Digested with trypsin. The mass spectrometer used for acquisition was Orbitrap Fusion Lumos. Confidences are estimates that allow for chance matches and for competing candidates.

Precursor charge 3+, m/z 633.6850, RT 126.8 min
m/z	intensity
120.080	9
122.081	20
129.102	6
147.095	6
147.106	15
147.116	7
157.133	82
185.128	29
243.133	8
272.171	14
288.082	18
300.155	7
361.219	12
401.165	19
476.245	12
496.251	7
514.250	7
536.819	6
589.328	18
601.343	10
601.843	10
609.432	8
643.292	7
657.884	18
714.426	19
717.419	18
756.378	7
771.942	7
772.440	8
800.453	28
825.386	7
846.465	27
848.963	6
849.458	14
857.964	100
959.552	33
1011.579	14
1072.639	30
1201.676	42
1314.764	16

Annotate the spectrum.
{"361.219": "y3", "476.245": "y4", "589.328": "y5", "717.419": "y6", "846.465": "y7", "959.552": "y8", "1072.639": "y9", "536.819": "y9++", "1201.676": "y10", "601.343": "y10++", "1314.764": "y11", "657.884": "y11++", "714.426": "y12++", "771.942": "y13++", "800.453": "y14++", "857.964": "y15++", "185.128": "b2", "300.155": "b3", "848.963": "y15-H2O++", "849.458": "y15-NH3++", "157.133": "a2", "243.133": "int IE", "288.082": "int DGD", "401.165": "int LDGD", "601.843": "y10++ isotope", "772.440": "y13++ isotope"}

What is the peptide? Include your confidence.
ALDGDLIELLEKLDVSR
Estimated confidence: 99%
Competing matches: none

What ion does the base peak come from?
m/z 857.964 is identified as y15++, representing the last 15 residues (DGDLIELLEKLDVSR), charge 2+.

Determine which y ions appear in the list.
y3, y4, y5, y6, y7, y8, y9, y10, y11, y12, y13, y14 and y15.